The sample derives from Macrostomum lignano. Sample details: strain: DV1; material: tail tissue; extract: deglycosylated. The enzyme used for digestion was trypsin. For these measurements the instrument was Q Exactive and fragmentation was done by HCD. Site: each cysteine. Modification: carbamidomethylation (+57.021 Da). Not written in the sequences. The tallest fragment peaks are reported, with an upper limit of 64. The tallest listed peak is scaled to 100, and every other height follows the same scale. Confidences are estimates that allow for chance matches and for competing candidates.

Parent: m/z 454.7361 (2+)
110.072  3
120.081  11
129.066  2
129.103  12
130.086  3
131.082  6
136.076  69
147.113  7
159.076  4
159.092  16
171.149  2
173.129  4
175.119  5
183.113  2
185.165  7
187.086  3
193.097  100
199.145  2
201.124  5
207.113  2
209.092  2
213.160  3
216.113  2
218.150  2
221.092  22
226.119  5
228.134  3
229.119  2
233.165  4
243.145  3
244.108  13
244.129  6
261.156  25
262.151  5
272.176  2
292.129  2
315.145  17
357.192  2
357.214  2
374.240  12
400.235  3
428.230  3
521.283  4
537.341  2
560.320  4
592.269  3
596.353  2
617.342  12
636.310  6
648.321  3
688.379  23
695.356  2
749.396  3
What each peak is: 129.066: internal-AG, 129.103: y1-H2O, 130.086: y1-NH3, 136.076: imm. Y, 147.113: y1, 159.092: imm. W, 193.097: a2, 216.113: internal-GW-CO, 221.092: b2, 228.134: internal-IN, 243.145: y2-H2O, 244.108: internal-GW, 244.129: y2-NH3, 261.156: y2, 292.129: b3, 315.145: internal-AGW, 357.192: internal-GWI, 357.214: y3-NH3, 374.240: y3, 428.230: internal-AGWI, 560.320: y4, 617.342: y5, 648.321: b6, 688.379: y6
Candidates: {"GYAGWINK": "high, 99%"}
Molecular formula: C43H61N11O11 | Error: +2.7 ppm | Intensity explained: 77% | Bond coverage: 6 of 7 | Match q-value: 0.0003 | Neutral mass: 907.458 Da